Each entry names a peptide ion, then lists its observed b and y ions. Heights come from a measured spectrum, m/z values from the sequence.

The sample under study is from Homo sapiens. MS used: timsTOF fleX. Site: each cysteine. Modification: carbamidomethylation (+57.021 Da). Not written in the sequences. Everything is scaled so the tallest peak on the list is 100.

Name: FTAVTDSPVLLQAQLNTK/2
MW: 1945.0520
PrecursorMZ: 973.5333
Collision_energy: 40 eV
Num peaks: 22
249.123 37 b2
320.160 38 b3
362.203 31 y3
419.229 38 b4
475.287 100 y4
520.277 30 b5
603.346 49 y5
635.304 47 b6
674.383 43 y6
722.336 39 b7
802.442 58 y7
915.526 25 y8
918.457 14 b9
1028.610 14 y9
1031.541 29 b10
1127.678 29 y10
1144.625 39 b11
1224.731 20 y11
1272.683 5 b12
1311.763 13 y12
1426.790 6 y13
1527.838 32 y14

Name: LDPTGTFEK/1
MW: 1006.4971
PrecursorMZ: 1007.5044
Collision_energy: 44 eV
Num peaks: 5
524.271 57 y4
581.293 46 y5
732.356 22 b7
779.393 31 y7
861.399 100 b8

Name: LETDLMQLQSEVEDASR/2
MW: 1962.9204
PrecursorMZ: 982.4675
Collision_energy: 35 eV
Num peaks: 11
459.209 85 b4
572.293 47 b5
577.258 49 y5
676.326 78 y6
703.333 34 b6
892.401 35 y8
944.476 49 b8
1020.459 53 y9
1133.543 41 y10
1261.602 100 y11
1392.642 39 y12

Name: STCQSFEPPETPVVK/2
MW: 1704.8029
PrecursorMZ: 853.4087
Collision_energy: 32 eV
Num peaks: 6
442.302 62 y4
564.208 66 b5
711.277 100 b6
769.445 39 y7
840.319 86 b7
866.498 15 y8

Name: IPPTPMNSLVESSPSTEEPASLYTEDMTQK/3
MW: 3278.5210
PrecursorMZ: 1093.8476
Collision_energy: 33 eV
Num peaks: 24
376.219 93 y3
409.245 80 b4
507.260 78 y4
622.286 62 y5
637.338 51 b6
692.327 100 y12++
751.329 8 y6
756.848 83 y13++
838.413 45 b8
852.377 56 y7
951.497 74 b9
963.935 68 y17++
1007.452 43 y18++
1015.440 26 y8
1050.565 17 b10
1050.968 82 y19++
1115.489 34 y20++
1128.524 9 y9
1179.608 46 b11
1215.556 31 y10
1266.640 40 b12
1353.672 23 b13
1383.646 51 y12
1512.689 8 y13

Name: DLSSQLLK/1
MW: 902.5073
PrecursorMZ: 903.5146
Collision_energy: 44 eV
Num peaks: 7
373.281 100 y3
501.340 34 y4
531.241 54 b5
588.372 64 y5
644.325 64 b6
675.404 60 y6
757.409 56 b7

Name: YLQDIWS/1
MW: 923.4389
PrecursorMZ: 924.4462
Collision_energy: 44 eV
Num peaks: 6
277.155 44 b2
292.129 100 y2
405.213 77 y3
520.240 34 y4
633.324 58 b5
761.383 59 y6

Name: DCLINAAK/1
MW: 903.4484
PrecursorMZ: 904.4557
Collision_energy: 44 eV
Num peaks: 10
276.065 77 b2
289.187 100 y3
389.149 41 b3
403.230 72 y4
502.233 59 b4
516.314 49 y5
616.276 100 b5
687.313 54 b6
758.350 51 b7
789.429 67 y7

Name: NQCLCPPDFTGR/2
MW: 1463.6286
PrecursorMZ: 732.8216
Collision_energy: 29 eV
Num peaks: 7
333.188 96 y3
516.224 63 b4
676.254 73 b5
789.389 100 y7
949.420 74 y8
1062.504 76 y9
1222.534 79 y10

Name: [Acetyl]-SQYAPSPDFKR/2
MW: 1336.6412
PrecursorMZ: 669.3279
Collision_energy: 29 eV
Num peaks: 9
258.108 29 b2
421.172 38 b3
450.282 6 y3
492.209 100 b4
662.362 11 y5
749.394 28 y6
846.447 68 y7
917.484 31 y8
1080.547 26 y9

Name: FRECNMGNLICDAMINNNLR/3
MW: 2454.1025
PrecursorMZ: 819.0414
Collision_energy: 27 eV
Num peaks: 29
402.246 36 y3
473.250 73 y8++
516.289 41 y4
561.745 100 b9++
610.779 57 y10++
618.287 94 b10++
630.332 45 y5
698.302 36 b11++
723.863 71 y12++
743.416 96 y6
755.815 37 b12++
791.334 68 b13++
809.395 61 y14++
838.333 32 b6
856.854 50 b14++
874.456 39 y7
895.355 8 b7
913.396 51 b15++
945.493 50 y8
970.418 27 b16++
1009.398 32 b8
1011.952 42 y17++
1060.520 45 y9
1084.461 50 b18++
1122.482 14 b9
1141.003 59 b19++
1220.551 34 y10
1235.566 33 b10
1333.635 31 y11

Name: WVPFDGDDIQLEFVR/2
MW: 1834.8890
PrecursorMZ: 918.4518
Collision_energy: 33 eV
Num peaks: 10
286.155 100 b2
421.256 64 y3
550.298 40 y4
645.303 42 b5
791.441 39 y6
904.525 65 y7
1019.552 65 y8
1191.600 88 y10
1306.627 48 y11
1550.749 39 y13